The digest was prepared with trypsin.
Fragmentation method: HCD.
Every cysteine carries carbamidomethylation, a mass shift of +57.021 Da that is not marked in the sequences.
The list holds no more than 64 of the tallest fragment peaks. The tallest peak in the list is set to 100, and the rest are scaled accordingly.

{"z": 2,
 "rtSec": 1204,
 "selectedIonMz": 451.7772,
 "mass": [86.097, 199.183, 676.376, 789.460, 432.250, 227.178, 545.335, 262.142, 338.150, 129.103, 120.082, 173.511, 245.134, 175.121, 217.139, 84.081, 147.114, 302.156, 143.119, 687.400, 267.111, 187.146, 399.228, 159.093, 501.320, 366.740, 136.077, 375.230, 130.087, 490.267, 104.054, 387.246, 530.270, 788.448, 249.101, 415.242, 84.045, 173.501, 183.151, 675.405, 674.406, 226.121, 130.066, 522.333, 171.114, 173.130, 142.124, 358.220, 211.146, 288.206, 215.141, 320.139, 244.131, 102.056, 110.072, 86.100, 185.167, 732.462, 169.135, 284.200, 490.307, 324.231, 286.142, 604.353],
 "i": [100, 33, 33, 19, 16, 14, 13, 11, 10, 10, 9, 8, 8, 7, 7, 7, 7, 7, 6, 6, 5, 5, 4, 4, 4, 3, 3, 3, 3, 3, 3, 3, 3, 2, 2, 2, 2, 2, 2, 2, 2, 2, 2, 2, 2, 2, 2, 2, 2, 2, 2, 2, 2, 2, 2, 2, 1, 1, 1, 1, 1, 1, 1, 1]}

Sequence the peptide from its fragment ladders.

The neutral mass of the precursor (m/z 451.7772, 2+) is 901.540 Da.

y series from the C-terminal end, starting value H2O + H+ (19.018):
y1 147.114: +128.096 = K
y2 262.142: +115.028 = D
y3 375.230: +113.088 = L/I
y4 432.250: +57.020 = G
y5 545.335: +113.085 = L/I
y6 676.376: +131.041 = M
y7 789.460: +113.084 = L/I
From the final y ion to the whole peptide (MH+): 113.09 = L/I

b ladder, starting at 1.007 for a proton, read from the N-terminus:
b2 227.178: +226.171 = a mass that would fit L/I + L/I
b3 358.220: +131.042 = M

ILMLGLDK, calculated mass 901.531 Da, is the peptide that was matched. Note that the steps do not separate L from I.

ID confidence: secure, 99%
Peak identities: 84.081 (imm(K-NH3)) | 86.097 (imm(L/I)) | 104.054 (imm(M)) | 129.103 (y1-H2O) | 130.087 (y1-NH3) | 143.119 (internal LG-CO) | 147.114 (y1) | 171.114 (internal LG) | 199.183 (a2) | 217.139 (internal LM-CO) | 227.178 (b2) | 244.131 (y2-H2O) | 245.134 (internal LM) | 262.142 (y2) | 284.200 (internal LGL) | 286.142 (internal GLD) | 302.156 (internal MLG) | 358.220 (b3) | 375.230 (y3) | 399.228 (internal LGLD) | 415.242 (internal LMLG) | 432.250 (y4) | 545.335 (y5) | 676.376 (y6) | 789.460 (y7)